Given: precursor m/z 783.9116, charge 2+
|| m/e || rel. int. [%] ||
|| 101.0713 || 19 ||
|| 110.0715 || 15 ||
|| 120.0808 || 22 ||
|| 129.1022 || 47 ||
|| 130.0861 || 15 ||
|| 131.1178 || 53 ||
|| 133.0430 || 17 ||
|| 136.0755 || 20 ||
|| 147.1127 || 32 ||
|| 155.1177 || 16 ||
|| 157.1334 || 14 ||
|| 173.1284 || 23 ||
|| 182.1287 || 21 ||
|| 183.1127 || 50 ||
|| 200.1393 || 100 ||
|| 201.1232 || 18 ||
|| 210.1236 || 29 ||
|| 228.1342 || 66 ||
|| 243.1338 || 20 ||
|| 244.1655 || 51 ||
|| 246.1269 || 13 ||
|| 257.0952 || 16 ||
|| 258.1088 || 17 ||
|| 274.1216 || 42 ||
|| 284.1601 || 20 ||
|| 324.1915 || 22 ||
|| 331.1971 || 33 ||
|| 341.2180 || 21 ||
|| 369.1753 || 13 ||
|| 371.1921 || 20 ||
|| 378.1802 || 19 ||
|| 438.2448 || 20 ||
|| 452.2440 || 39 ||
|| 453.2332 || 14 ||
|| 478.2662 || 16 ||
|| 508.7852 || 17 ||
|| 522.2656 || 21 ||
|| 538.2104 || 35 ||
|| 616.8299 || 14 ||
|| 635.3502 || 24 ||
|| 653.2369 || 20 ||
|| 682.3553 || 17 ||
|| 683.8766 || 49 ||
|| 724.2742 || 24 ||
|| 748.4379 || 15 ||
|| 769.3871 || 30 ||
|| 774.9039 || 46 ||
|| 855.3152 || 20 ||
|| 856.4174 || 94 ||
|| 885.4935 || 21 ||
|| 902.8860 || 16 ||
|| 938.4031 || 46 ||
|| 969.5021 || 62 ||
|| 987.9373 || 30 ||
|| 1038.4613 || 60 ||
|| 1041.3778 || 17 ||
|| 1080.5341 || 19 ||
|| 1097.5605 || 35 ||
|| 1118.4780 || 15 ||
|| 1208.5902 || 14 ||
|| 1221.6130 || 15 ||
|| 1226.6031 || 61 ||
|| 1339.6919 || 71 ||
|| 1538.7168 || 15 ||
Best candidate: QVIEQLSSGFFSPK
Confidence: 0.99
Modifications: none; Formula: C72H111N17O22; Precursor mass error: -0.2 ppm; Matched intensity: 57%; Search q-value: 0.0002; Protein: Glycogen phosphorylase, muscle form (PYGM, P11217); Position in protein: 741-754; Stretches of unproven order: Q1-V2, G9-F10
Labelled peaks: 101.0713: a1; 120.0808: immonium F; 129.1022: y1-18; 130.0861: y1-17; 147.1127: y1; 173.1284: int LS-28; 183.1127: int LS-18; 200.1393: a2; 201.1232: int LS; 210.1236: b2-18; 228.1342: b2; 243.1338: int IE; 244.1655: y2; 258.1088: int EQ; 324.1915: b3-17; 331.1971: y3; 341.2180: b3; 371.1921: int IEQ; 453.2332: b4-17; 478.2662: y4; 682.3553: y6; 769.3871: y7; 774.9039: p-18^2; 856.4174: y8; 969.5021: y9; 1080.5341: y10-17; 1097.5605: y10; 1208.5902: y11-18; 1226.6031: y11; 1339.6919: y12
Likely also present: LC(+57.02)TVATLRETYGEMADC(+57.02)C(+57.02)AK [z=3] - 274.1216: b2; 378.1802: y3; 538.2104: y4; 653.2369: y5; 724.2742: y6; 855.3152: y7; 1041.3778: y9

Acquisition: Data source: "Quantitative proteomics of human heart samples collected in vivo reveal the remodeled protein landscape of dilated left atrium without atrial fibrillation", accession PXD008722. Species sampled: Homo sapiens. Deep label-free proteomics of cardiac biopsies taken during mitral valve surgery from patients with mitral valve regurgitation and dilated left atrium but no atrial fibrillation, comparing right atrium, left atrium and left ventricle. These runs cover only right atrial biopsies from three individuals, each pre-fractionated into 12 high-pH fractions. Sample details: material: right atrium biopsy; clinical group: mitral valve regurgitation; fraction: 5. Enzymatic digestion was performed using trypsin. Recorded with HCD fragmentation (instrument: Q Exactive).